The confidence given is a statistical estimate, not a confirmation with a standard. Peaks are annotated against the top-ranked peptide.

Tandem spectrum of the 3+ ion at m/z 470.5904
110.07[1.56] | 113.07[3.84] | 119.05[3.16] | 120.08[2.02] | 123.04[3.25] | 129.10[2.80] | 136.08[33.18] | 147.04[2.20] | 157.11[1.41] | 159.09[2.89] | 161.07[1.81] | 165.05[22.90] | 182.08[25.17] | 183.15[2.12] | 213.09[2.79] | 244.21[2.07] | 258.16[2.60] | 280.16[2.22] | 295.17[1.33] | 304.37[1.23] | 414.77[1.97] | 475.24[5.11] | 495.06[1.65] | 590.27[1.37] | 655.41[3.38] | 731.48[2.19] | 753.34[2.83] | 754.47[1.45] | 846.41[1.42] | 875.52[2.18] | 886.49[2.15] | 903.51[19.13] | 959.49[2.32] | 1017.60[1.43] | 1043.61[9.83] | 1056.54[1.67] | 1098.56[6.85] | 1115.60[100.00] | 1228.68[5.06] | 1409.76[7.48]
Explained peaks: 182.08: y1+ +Y, 295.17: y2+ +L, 903.51: b7+, 1115.60: b9+ +PD, 1228.68: b10+ +L, 846.41: y7-H2O+, 959.49: y8-H2O+, 886.49: b7-NH3+, 875.52: a7+, 1409.76: prec+, 213.09: int PD, 136.08: Imm-Y
First choice: RLYIRSNPDLY
Posterior probability: 0.90
Mods: none
Error: +2.2 ppm
Intensity explained: 67%
Bonds covered: 3 of 10
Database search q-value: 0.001
Protein: Protein YIPF1 (YIPF1, Q9Y548)
Residues: 111-121
Species: Homo sapiens
Stretches of unproven order: R1-N7, P8-D9

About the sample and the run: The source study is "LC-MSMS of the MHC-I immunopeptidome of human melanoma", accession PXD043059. This sample is of Homo sapiens origin. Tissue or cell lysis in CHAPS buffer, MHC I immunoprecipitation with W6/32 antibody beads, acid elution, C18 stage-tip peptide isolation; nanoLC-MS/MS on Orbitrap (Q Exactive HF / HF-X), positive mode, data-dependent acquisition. Sample conditions: extract: MHC class I immunoprecipitated peptides. Undigested sample; no protease applied.